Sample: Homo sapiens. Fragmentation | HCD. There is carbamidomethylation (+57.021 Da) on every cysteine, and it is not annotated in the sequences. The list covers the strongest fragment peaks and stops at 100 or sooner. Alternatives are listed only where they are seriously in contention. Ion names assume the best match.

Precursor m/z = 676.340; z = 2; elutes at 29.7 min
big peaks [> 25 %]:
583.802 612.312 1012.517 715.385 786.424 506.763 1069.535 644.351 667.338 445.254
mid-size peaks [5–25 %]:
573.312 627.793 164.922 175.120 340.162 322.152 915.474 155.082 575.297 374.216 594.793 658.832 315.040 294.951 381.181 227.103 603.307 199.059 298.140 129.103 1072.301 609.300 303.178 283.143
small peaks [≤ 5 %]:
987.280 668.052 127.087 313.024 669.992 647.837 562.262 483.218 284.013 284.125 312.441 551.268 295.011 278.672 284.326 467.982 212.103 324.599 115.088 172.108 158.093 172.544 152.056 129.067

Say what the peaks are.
{"127.09": "int GP-CO", "129.07": "b(2)", "155.08": "int GP", "158.09": "a(3)", "175.12": "y(1)", "212.10": "int GPG", "227.10": "int PE", "283.14": "b(4)", "284.13": "int GPE", "298.14": "int PEA", "303.18": "y(2)", "322.15": "b(5)-H2O", "340.16": "b(5)", "374.22": "y(3)", "381.18": "int PGPE", "445.25": "y(4)", "506.76": "y(10)^2", "573.31": "y(5)", "583.80": "y(12)^2", "603.31": "y(13)-H2O^2", "612.31": "y(13)^2", "644.35": "y(6)", "647.84": "y(14)^2", "667.34": "prec-H2O^2", "715.39": "y(7)", "786.42": "y(8)", "915.47": "y(9)", "1012.52": "y(10)", "1069.54": "y(11)"}

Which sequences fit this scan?
1) GAGPGPEAAAQAAQR - 99%

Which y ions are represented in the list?
y1, y2, y3, y4, y5, y6, y7, y8, y9, y10, y11, y12, y13 and y14.